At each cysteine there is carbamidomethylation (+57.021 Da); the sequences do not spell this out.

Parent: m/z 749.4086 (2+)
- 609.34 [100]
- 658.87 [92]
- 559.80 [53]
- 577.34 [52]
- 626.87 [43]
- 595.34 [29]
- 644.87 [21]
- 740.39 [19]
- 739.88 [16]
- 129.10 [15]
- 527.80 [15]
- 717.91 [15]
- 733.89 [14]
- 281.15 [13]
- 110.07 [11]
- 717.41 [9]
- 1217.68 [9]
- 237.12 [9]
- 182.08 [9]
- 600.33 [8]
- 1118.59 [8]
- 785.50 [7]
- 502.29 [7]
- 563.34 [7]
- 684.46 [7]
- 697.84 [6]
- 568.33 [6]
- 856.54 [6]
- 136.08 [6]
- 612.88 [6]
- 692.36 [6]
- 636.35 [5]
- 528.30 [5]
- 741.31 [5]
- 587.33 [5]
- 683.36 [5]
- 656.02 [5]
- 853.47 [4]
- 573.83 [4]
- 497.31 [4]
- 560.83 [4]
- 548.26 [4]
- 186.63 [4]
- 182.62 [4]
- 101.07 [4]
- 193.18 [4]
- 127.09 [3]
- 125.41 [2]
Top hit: AKRKTVTAM(ox)DVVY, 99%
Mods: oxidation on M9; Protein match: Histone H4 (H4C1, P62805); Protein positions: 77-89; Observed mass: 1496.803 Da; Residues whose order the peaks leave open: A1-V6
Fragment assignments: Y immonium (136.08); y1 (182.08); y2 (281.15); b9(2+) (502.29); b10(2+) (559.80); b11-H2O(2+) (600.33); b11(2+) (609.34); b12(2+) (658.87); b6 (684.46); precursor-CH4SO(2+) (717.41); precursor-CH4SO(2+) M+1 (717.91); precursor-H2O(2+) (740.39); b7 (785.50); b8 (856.54); b10 (1118.59); b11 (1217.68)

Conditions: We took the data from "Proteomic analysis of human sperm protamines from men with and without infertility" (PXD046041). The specimen is from Homo sapiens. The study assesses protamine isoforms and post-translational modifications in human sperm to find how they differ in infertile men with reduced sperm motility or low sperm count. Sperm from fertile normozoospermic men, infertile asthenozoospermic men and infertile oligoasthenoteratozoospermic men were analysed by top-down and bottom-up LC-MS. These bottom-up runs digest gel-isolated protamine bands with trypsin, chymotrypsin or elastase. Proteins were proteolysed with chymotrypsin. MS/MS acquired on Orbitrap Fusion Lumos.